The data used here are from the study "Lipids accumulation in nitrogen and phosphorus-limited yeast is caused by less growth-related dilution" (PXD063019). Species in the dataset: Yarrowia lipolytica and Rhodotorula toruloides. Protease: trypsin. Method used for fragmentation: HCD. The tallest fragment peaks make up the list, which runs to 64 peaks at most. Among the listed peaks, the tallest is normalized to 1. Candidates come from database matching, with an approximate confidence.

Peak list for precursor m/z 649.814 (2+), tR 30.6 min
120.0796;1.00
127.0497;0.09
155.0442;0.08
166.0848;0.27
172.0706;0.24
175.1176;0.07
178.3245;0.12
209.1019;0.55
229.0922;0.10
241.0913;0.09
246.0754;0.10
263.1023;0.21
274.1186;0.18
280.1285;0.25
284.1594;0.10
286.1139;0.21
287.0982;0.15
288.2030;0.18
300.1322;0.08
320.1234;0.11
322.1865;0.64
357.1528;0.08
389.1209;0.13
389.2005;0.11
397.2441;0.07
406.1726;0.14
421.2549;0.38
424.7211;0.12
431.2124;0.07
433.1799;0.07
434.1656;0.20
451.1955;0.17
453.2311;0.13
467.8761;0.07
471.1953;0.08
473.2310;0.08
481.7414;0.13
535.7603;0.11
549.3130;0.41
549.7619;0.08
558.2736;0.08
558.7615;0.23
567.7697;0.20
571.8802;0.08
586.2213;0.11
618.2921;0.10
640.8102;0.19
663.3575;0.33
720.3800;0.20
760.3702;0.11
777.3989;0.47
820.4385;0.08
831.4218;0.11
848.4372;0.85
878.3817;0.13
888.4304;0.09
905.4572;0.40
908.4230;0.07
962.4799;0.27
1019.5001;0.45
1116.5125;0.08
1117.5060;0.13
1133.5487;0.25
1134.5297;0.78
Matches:
#1 AHIVQNGGAGGGNF [99%]
Formula: C55H83N19O18
Calculated mass: 1297.6163 Da
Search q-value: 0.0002
Precursor neutral mass: 1297.613 Da
Termini: one end was not made by the enzyme
Order not fixed by the main ion series: A1-H2
Peak labels: [(120.0796, "immonium F"), (166.0848, "y1"), (172.0706, "internal-NG"), (209.1019, "b2"), (229.0922, "internal-NGG"), (263.1023, "y2-NH3"), (280.1285, "y2"), (286.1139, "internal-GGGN"), (300.1322, "internal-QNG"), (320.1234, "y3-NH3"), (322.1865, "b3"), (357.1528, "internal-QNGG"), (389.2005, "b8++"), (421.2549, "b4"), (424.7211, "b9++"), (434.1656, "y5-NH3"), (451.1955, "y5"), (453.2311, "b10++"), (473.2310, "b11-NH3++"), (481.7414, "b11++"), (549.3130, "b5"), (558.2736, "b13-H2O++"), (558.7615, "b13-NH3++"), (640.8102, "prec-H2O++"), (663.3575, "b6"), (720.3800, "b7"), (760.3702, "b8-NH3"), (777.3989, "b8"), (820.4385, "a9"), (848.4372, "b9"), (878.3817, "y10"), (888.4304, "b10-NH3"), (905.4572, "b10"), (962.4799, "b11"), (1019.5001, "b12"), (1116.5125, "b13-NH3"), (1133.5487, "b13")]